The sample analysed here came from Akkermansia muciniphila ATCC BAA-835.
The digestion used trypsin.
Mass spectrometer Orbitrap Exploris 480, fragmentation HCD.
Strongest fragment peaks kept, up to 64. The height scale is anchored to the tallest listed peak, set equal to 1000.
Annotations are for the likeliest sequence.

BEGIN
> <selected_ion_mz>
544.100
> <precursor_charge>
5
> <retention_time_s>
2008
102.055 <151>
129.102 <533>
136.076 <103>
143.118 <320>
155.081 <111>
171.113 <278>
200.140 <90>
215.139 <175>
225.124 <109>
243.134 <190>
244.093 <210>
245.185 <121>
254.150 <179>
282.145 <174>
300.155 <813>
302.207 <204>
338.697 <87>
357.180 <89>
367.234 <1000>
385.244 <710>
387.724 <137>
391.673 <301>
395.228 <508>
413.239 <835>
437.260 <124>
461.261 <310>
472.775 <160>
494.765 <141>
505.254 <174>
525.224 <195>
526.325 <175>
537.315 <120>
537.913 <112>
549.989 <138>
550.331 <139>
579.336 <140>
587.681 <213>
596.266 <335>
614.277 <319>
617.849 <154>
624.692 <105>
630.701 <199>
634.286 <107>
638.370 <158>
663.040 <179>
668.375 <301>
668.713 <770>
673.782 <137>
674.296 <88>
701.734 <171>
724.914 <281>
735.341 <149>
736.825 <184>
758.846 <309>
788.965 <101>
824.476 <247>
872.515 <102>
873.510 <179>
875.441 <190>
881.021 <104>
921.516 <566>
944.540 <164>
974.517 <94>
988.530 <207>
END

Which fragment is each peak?
537.315  y4
638.370  y5 +T
921.516  y8 +PSV
461.261  y8(2+)
617.849  y11(2+) +GQK
668.375  y12(2+) +T
724.914  y13(2+) +I
788.965  y14(2+) +K
549.989  y15(3+) +A
881.021  y16(2+) +I
587.681  y16(3+)
630.701  y17(3+) +E
668.713  y18(3+) +N
701.734  y19(3+) +V
614.277  b6
129.102  y1-H2O
872.515  y16-NH3(2+)
282.145  b3-NH3
525.224  b5-H2O
596.266  b6-H2O
300.155  int. AVE
357.180  int. NEI
102.055  imm. E
136.076  imm. Y

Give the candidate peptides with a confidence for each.
QAVEDAVNEIAKITGQKPSVTYARK
Confidence: high
Not ruled out: none found

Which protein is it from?
Large ribosomal subunit protein uL5 (rplE, B2UQM3), residues 50 to 74.

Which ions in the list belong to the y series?
y4, y5, y8, y11, y12, y13, y14, y15, y16, y17, y18 and y19.

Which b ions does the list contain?
b6.

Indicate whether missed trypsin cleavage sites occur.
Yes: after K12 and R24 (2 in all).